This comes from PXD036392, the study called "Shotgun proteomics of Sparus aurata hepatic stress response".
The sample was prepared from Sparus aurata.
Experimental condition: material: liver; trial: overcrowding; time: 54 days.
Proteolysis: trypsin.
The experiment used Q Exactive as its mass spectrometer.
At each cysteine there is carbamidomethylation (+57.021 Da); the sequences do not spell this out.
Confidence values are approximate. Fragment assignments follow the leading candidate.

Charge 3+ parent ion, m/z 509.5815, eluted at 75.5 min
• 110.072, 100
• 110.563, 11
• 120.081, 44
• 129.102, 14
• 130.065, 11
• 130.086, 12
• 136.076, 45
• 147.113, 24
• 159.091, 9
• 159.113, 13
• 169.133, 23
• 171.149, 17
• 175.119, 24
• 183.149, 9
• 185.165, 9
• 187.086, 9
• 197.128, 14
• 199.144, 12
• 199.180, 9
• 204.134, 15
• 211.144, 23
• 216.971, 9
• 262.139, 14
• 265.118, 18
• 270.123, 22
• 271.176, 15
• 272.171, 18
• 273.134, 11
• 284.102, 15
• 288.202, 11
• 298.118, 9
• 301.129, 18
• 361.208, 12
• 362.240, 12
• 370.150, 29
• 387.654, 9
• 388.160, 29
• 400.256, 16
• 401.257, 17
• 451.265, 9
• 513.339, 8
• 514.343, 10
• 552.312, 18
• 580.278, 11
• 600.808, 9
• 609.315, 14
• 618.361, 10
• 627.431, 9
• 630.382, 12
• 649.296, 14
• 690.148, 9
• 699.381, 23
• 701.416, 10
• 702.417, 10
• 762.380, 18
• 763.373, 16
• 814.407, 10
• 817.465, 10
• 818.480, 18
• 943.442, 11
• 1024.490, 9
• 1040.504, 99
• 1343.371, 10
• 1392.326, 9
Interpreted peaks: 175.119 y1 +R | 288.202 y2 +L | 451.265 y3 +Y | 552.312 y4 +T | 699.381 y5 +F | 814.407 y6 +D | 943.442 y7 +E | 1040.504 y8 +P | 271.176 y2-NH3 | 580.278 y9-H2O^2 | 159.113 a2 | 370.150 internal-SYH-H2O | 388.160 internal-SYH | 110.072 Imm-H | 120.081 Imm-F | 136.076 Imm-Y
Putative peptide: VSYHPEDFTYLR
Conf.: 99%
Close rivals: none in contention
PTMs: none
Elemental formula: C71H99N17O21
Precursor error: +1.7 ppm
Bonds covered: 8 of 11
Observed mass: 1525.723 Da
Order not fixed by the main ion series: V1-H4